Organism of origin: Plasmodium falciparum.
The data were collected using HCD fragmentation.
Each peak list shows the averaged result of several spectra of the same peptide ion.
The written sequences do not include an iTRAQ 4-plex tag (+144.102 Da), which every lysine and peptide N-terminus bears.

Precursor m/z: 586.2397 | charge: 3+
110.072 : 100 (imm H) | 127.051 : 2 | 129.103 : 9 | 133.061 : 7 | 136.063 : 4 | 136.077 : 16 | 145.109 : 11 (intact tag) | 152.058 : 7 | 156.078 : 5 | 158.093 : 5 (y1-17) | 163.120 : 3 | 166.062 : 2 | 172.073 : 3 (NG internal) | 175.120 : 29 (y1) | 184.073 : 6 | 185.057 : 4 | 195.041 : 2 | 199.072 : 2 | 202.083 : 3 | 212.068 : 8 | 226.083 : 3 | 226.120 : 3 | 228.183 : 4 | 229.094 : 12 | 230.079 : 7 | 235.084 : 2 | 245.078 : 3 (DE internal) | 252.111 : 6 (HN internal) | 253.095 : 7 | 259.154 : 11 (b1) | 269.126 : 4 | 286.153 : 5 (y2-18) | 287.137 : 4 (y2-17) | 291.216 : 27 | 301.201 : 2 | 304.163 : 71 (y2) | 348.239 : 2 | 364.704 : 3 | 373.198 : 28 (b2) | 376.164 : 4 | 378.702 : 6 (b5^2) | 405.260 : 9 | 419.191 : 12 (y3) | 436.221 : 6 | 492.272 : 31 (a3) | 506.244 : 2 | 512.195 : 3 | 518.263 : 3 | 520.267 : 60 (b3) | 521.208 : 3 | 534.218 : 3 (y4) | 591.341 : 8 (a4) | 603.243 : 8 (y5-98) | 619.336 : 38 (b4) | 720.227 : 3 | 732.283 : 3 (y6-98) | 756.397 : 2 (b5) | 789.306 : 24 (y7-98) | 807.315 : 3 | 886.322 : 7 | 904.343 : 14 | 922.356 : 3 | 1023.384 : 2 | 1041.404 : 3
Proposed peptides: {"NNFVHNGES[Phospho]DDER": "confident, 99%"}
PTMs: phosphorylation on S9; Share of listed intensity explained: 68%; Bonds covered: 9 of 12